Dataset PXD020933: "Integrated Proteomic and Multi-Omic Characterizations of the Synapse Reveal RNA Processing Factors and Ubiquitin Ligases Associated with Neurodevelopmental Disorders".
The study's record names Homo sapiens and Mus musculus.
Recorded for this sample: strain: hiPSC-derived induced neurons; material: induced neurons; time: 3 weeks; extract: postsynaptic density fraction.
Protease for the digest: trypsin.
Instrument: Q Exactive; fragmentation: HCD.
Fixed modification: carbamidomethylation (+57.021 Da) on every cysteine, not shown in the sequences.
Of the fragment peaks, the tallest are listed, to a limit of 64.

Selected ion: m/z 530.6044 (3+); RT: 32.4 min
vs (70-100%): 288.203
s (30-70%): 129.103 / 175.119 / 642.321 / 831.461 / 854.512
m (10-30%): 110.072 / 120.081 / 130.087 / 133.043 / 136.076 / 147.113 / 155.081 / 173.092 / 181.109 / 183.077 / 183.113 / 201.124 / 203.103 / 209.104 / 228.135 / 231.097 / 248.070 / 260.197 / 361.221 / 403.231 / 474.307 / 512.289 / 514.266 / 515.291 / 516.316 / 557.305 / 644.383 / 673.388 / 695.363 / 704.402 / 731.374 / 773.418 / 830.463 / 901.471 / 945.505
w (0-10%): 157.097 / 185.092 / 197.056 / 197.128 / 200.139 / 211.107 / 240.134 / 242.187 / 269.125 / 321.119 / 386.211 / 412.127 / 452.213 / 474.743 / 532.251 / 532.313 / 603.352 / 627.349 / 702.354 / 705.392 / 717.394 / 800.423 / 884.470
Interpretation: EASCIKQEQIDIR
How sure: confident
PTMs: only the fixed ones
Monoisotopic mass: 1588.7879 Da
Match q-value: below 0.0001
Precursor neutral mass: 1588.791 Da
Identified fragments:
133.043 → imm(C(cam))
173.092 → a_2
175.119 → y_1
183.077 → b_2-18
288.203 → y_2
403.231 → y_3
514.266 → int. KQEQ
515.291 → y_8^2+
516.316 → y_4
627.349 → y_5-17
695.363 → y_11^2+
773.418 → y_6
901.471 → y_7